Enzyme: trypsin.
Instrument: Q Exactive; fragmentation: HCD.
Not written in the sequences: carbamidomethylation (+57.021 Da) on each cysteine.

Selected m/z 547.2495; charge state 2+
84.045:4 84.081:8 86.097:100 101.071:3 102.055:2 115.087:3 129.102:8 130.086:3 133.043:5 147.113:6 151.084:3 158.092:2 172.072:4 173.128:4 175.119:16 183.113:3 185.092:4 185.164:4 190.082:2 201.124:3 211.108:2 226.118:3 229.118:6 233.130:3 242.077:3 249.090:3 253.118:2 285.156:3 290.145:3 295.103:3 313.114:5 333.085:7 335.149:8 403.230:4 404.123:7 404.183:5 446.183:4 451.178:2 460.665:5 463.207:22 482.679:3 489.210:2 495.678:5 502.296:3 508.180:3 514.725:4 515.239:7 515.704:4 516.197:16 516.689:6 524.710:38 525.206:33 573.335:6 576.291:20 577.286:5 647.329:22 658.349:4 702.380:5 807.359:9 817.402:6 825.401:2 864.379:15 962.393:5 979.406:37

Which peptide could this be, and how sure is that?
M[Oxidation]EDEAVLDR - high

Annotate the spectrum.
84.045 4 E-H2O immonium
84.081 8 unassigned
86.097 100 L/I immonium
101.071 3 unassigned
102.055 2 E immonium
115.087 3 unassigned
129.102 8 unassigned
130.086 3 unassigned
133.043 5 unassigned
147.113 6 unassigned
151.084 3 unassigned
158.092 2 y1-NH3
172.072 4 unassigned
173.128 4 unassigned
175.119 16 y1
183.113 3 unassigned
185.092 4 unassigned
185.164 4 unassigned
190.082 2 unassigned
201.124 3 unassigned
211.108 2 unassigned
226.118 3 unassigned
229.118 6 unassigned
233.130 3 unassigned
242.077 3 unassigned
249.090 3 a2
253.118 2 unassigned
285.156 3 unassigned
290.145 3 y2
295.103 3 unassigned
313.114 5 unassigned
333.085 7 unassigned
335.149 8 unassigned
403.230 4 y3
404.123 7 unassigned
404.183 5 unassigned
446.183 4 unassigned
451.178 2 unassigned
460.665 5 unassigned
463.207 22 unassigned
482.679 3 unassigned
489.210 2 unassigned
495.678 5 unassigned
502.296 3 y4
508.180 3 unassigned
514.725 4 unassigned
515.239 7 unassigned
515.704 4 unassigned
516.197 16 unassigned
516.689 6 unassigned
524.710 38 unassigned
525.206 33 unassigned
573.335 6 y5
576.291 20 unassigned
577.286 5 unassigned
647.329 22 unassigned
658.349 4 unassigned
702.380 5 y6
807.359 9 unassigned
817.402 6 y7
825.401 2 unassigned
864.379 15 unassigned
962.393 5 unassigned
979.406 37 unassigned

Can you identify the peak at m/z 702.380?
The peak at m/z 702.380 is the ion y6, which here means the last 6 residues (EAVLDR), charge 1+.

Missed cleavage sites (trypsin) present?
No missed cleavages.

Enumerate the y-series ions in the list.
y1, y2, y3, y4, y5, y6 and y7.